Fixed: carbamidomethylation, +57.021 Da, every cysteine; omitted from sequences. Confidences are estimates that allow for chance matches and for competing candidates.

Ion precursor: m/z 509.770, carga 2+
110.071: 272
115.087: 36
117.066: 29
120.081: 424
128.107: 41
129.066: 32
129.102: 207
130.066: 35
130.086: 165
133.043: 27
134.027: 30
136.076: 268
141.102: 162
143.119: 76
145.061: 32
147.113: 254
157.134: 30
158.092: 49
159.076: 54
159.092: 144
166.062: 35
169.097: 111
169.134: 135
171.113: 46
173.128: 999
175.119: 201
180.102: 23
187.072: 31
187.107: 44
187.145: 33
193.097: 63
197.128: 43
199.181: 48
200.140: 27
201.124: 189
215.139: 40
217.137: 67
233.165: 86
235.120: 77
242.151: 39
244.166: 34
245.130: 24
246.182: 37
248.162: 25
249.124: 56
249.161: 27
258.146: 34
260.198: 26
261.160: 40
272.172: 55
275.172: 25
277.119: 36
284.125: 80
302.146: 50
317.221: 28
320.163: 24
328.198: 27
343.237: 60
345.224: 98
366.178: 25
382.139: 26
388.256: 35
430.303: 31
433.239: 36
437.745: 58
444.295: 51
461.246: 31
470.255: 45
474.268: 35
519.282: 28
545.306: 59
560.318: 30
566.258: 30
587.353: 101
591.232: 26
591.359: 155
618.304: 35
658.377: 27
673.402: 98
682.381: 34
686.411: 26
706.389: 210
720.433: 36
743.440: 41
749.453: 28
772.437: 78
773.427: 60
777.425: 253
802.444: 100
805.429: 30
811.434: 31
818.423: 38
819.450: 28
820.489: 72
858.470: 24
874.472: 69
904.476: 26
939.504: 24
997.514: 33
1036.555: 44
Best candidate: GSPADFVGLR
Conf.: confident
PTMs: none
Molecular formula: C45H71N13O14
Explained intensity: 22%
From protein: Regulator of G-protein signaling 12 (RGS12, O14924)
Taxon: Homo sapiens
Precursor neutral mass: 1017.525 Da
Peak identities: y1 +R at 175.12, y3 +GL at 345.22, y4 +V at 444.30, y5 +F at 591.36, y6 +D at 706.39, y7 +A at 777.43, y8 +P at 874.47, y8 2+ at 437.75, b2 +GS at 145.06, y1-NH3 at 158.09, y3-NH3 at 328.20, a2 at 117.07, internal PAD at 284.13, imm. F at 120.08
Probably co-isolated: SLTNDWEDHLAVK/3 at m/z 509.92, with y1 at 147.11, b2 at 201.12, y2 at 246.18, y3 at 317.22, y4 at 430.30, y7 at 811.43, y8 at 997.51

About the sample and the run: The sample analysed here came from Homo sapiens. Conditions of this sample: strain: U2OS; material: cells; genotype: TMEM55B wild type-GFP expression (adenovirus); treatment: sodium arsenite; dose: 300 µM; time: 2 h; extract: GFP pull-down, gel band, chymotrypsin digest. Instrument and fragmentation method: Orbitrap Fusion Lumos, HCD.